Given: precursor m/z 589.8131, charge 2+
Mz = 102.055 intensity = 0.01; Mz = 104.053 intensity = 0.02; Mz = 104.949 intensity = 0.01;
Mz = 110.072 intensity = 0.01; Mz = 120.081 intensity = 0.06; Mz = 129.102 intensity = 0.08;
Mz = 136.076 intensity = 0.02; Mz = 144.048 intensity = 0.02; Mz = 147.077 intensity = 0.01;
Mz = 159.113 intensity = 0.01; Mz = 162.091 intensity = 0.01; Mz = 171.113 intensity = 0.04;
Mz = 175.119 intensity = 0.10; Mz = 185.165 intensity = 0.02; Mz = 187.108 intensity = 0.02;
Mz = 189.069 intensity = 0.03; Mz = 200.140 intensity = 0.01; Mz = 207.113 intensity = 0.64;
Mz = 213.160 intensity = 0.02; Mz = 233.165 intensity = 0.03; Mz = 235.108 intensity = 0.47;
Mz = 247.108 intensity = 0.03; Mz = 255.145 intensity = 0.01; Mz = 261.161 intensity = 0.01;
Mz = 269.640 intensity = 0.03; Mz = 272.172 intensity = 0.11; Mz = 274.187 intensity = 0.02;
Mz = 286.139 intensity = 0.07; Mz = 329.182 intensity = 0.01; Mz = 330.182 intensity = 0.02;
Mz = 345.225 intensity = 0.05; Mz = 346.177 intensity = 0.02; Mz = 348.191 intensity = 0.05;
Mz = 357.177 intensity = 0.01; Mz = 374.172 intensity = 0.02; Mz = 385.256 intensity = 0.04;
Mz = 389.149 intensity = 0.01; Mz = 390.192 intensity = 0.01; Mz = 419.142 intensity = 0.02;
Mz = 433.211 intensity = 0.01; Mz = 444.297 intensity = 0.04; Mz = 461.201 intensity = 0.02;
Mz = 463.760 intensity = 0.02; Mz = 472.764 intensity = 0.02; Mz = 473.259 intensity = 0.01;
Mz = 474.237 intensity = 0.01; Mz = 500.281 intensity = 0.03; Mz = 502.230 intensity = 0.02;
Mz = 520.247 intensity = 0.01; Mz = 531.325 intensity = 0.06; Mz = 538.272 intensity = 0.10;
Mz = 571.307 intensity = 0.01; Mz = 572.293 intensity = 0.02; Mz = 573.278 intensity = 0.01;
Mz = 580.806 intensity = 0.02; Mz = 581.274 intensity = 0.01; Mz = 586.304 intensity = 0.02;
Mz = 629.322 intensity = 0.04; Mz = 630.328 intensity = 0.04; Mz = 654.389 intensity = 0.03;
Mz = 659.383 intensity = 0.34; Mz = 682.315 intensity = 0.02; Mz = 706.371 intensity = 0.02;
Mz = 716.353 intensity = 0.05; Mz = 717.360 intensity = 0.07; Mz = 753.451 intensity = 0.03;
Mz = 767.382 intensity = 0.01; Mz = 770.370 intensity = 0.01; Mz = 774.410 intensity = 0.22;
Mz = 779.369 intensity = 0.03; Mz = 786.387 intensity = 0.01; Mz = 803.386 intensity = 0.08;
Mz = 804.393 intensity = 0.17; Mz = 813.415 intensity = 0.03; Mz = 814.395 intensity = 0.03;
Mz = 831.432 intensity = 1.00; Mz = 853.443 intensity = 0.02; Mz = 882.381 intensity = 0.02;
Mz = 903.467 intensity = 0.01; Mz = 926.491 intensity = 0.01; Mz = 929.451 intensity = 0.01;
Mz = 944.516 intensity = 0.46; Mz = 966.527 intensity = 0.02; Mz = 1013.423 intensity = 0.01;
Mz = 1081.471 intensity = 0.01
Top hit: SFLGDAGSVAVR (99%)
Molecular formula: C51H83N15O17
Error: +2.1 ppm
Matched intensity: 70%
Backbone bonds with an ion: 9 of 11
Protein match: Fibronectin type-III domain-containing protein (Amuc_1593, B2ULM6)
Species: Akkermansia muciniphila
Measured neutral mass: 1177.612 Da
Ion assignments: 175.12 (y1); 274.19 (y2); 345.23 (y3); 444.30 (y4); 531.33 (y5); 659.38 (y7); 774.41 (y8); 831.43 (y9); 944.52 (y10); 472.76 (y10++); 235.11 (b2); 348.19 (b3); 813.42 (y9-H2O); 463.76 (y10-H2O++); 330.18 (b3-H2O); 502.23 (b5-H2O); 207.11 (a2); 580.81 (precursor-H2O++); 159.11 (internal SV-CO); 171.11 (internal LG); 187.11 (internal SV); 233.17 (internal FL-CO); 261.16 (internal FL); 286.14 (internal LGD); 357.18 (internal LGDA); 433.21 (internal FLGD); 120.08 (Imm-F)

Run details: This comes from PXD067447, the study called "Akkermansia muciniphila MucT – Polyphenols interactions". The sample material stems from Akkermansia muciniphila ATCC BAA-835. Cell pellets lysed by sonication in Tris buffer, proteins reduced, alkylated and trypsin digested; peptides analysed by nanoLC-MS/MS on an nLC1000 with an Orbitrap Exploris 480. Digestion protease: trypsin. Spectra were acquired by HCD fragmentation; the instrument was Orbitrap Exploris 480.